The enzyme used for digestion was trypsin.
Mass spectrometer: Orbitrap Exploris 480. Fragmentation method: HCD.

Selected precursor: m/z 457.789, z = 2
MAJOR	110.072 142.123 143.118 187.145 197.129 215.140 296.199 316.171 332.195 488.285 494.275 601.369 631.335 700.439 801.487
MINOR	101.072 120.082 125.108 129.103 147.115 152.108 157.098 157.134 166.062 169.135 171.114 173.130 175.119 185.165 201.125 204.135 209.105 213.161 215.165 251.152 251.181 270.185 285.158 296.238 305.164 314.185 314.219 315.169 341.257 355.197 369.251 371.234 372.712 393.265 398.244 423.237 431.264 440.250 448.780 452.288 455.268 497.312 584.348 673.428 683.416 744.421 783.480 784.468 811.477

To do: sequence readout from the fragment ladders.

Precursor m/z 457.789, charge 2+, neutral mass 913.563 Da.

The y-ion series, read from the C-terminus, with a start of 19.018 (water plus a proton):
y1 147.115: +128.097 = K
y2 204.135: +57.020 = G
y3 332.195: +128.060 = Q
y4 431.264: +99.069 = V
y5 488.285: +57.021 = G
y6 601.369: +113.084 = L/I
y7 700.439: +99.070 = V
y8 801.487: +101.048 = T
From the end of the y ladder to the whole peptide (MH+): 113.08 = L/I

The peptide in the match is ITVLGVQGK, at 913.560 Da by calculation. The ladders do not distinguish L from I.

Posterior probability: 0.99
Fragment ions: 147.12 (y1) | 204.14 (y2) | 332.20 (y3) | 431.26 (y4) | 488.29 (y5) | 601.37 (y6) | 700.44 (y7) | 801.49 (y8) | 215.14 (b2) | 129.10 (y1-H2O) | 314.19 (y3-H2O) | 315.17 (y3-NH3) | 584.35 (y6-NH3) | 683.42 (y7-NH3) | 783.48 (y8-H2O) | 197.13 (b2-H2O) | 296.20 (b3-H2O) | 187.15 (a2) | 448.78 (parent-H2O++) | 143.12 (LG-CO internal) | 157.10 (GV internal) | 171.11 (LG internal) | 173.13 (TV-CO internal) | 185.17 (VL-CO internal) | 201.13 (TV internal) | 213.16 (VL internal) | 270.19 (VLG internal) | 285.16 (GVQ internal) | 369.25 (VLGV internal) | 398.24 (LGVQ internal) | 101.07 (immonium Q)